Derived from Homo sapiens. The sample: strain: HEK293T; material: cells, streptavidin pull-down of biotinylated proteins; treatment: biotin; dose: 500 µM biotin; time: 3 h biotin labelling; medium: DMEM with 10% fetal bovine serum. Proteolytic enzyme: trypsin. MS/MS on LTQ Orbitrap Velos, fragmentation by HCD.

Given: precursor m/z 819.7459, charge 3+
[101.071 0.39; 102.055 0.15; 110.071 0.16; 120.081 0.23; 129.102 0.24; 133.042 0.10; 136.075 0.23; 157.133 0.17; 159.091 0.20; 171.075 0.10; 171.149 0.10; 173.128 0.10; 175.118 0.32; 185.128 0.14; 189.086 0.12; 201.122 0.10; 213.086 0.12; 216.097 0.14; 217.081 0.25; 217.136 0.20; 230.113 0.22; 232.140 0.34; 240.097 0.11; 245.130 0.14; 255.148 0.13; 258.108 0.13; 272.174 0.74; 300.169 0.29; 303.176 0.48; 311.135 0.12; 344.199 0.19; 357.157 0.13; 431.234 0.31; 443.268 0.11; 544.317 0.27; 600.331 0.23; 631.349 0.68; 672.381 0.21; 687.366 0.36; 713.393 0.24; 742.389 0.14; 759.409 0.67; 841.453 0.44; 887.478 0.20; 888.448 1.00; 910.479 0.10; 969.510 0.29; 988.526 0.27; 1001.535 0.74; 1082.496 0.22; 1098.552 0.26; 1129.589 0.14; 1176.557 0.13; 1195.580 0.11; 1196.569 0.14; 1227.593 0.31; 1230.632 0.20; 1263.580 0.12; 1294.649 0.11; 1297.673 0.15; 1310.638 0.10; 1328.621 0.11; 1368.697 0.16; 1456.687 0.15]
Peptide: SELNRLQQEETQLEQSIQAGR
Estimated probability: 0.99
Share of listed intensity explained: 58%
Bonds covered: 16 of 20
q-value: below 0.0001
Protein match: Epidermal growth factor receptor substrate 15-like 1 (EPS15L1, Q9UBC2)
Neutral mass: 2456.216 Da
Order not shown by the fragments: S1-E2, L3-L6
Interpreted peaks:
[101.071 0.39 = imm. Q; 102.055 0.15 = imm. E; 110.071 0.16 = unassigned; 120.081 0.23 = unassigned; 129.102 0.24 = unassigned; 133.042 0.10 = unassigned; 136.075 0.23 = unassigned; 157.133 0.17 = unassigned; 159.091 0.20 = unassigned; 171.075 0.10 = unassigned; 171.149 0.10 = unassigned; 173.128 0.10 = SI-CO internal; 175.118 0.32 = y1; 185.128 0.14 = unassigned; 189.086 0.12 = a2; 201.122 0.10 = SI internal; 213.086 0.12 = unassigned; 216.097 0.14 = QS internal; 217.081 0.25 = b2; 217.136 0.20 = unassigned; 230.113 0.22 = TQ internal; 232.140 0.34 = y2; 240.097 0.11 = QE-H2O internal; 245.130 0.14 = unassigned; 255.148 0.13 = unassigned; 258.108 0.13 = QE internal; 272.174 0.74 = unassigned; 300.169 0.29 = unassigned; 303.176 0.48 = y3; 311.135 0.12 = unassigned; 344.199 0.19 = unassigned; 357.157 0.13 = unassigned; 431.234 0.31 = y4; 443.268 0.11 = unassigned; 544.317 0.27 = y5; 600.331 0.23 = unassigned; 631.349 0.68 = y6; 672.381 0.21 = unassigned; 687.366 0.36 = unassigned; 713.393 0.24 = b6; 742.389 0.14 = y7-NH3; 759.409 0.67 = y7; 841.453 0.44 = b7; 887.478 0.20 = unassigned; 888.448 1.00 = y8; 910.479 0.10 = unassigned; 969.510 0.29 = b8; 988.526 0.27 = unassigned; 1001.535 0.74 = y9; 1082.496 0.22 = unassigned; 1098.552 0.26 = b9; 1129.589 0.14 = y10; 1176.557 0.13 = unassigned; 1195.580 0.11 = unassigned; 1196.569 0.14 = unassigned; 1227.593 0.31 = b10; 1230.632 0.20 = y11; 1263.580 0.12 = unassigned; 1294.649 0.11 = unassigned; 1297.673 0.15 = unassigned; 1310.638 0.10 = b11-H2O; 1328.621 0.11 = unassigned; 1368.697 0.16 = unassigned; 1456.687 0.15 = b12]